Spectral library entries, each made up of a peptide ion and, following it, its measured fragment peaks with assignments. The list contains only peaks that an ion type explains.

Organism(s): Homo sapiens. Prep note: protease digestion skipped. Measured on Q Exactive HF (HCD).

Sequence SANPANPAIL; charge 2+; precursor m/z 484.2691
70.066	33	immonium P
86.098	100	immonium L/I
87.057	12	immonium N
131.083	8	a2
132.103	30	y1
159.078	9	b2
169.099	7	internal-PA
212.105	4	internal-NP
245.188	9	y2
283.142	14	internal-ANP
397.186	4	internal-NPAN
441.212	5	b5
451.233	4	internal-PANPA
538.228	4	b6-NH3
555.256	14	b6
723.349	4	b8
Estimated probability: 0.99